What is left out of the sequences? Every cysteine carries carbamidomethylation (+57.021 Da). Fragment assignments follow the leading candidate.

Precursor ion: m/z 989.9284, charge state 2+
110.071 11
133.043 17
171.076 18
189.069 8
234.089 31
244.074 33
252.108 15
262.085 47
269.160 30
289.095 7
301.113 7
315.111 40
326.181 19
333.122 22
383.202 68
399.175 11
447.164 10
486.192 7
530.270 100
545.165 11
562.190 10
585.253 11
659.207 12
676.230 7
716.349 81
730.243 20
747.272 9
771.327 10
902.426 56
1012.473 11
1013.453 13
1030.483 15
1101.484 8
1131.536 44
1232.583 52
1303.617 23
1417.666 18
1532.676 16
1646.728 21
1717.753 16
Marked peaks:
* 530.270 = y5
* 716.349 = y6
* 383.202 = y4
* 902.426 = y7
* 1232.583 = y10
* 262.085 = b2
* 1131.536 = y9
* 315.111 = b3-H2O
* 244.074 = b2-H2O
* 234.089 = a2
* 269.160 = y2
* 1303.617 = y11
* 333.122 = b3
* 1646.728 = y14
* 730.243 = b7-NH3
* 326.181 = y3
* 1417.666 = y12
* 133.043 = a1
* 1532.676 = y13
* 1717.753 = y15
* 1030.483 = y8
* 252.108 = internal GGH
* 1013.453 = y8-NH3
* 659.207 = b6-NH3
* 545.165 = b5-NH3
* 110.071 = imm. H
* 399.175 = internal FGGH
* 562.190 = b5
* 447.164 = b4
* 747.272 = b7
* 301.113 = internal AND
* 676.230 = b6
Proposed sequence: CTANDNATTQWWFGGHL
Chance of being right: 0.99
Alternative assignments: -
Formula: C87H119N25O27S
Theoretical neutral mass: 1977.8428 Da
Precursor error: -0.3 ppm
Share of listed intensity explained: 92%
Bonds covered: 14 of 16
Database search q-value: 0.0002
Order taken from the database: C1-T2, H16-L17

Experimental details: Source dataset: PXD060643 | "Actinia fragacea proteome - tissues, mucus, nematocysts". The origin of the sample is Actinia fragacea. The sample: material: nematocysts; extract: SDT buffer protein extract, trypsin digest. Enzymatic digestion was performed using trypsin. Source instrument: Q Exactive HF.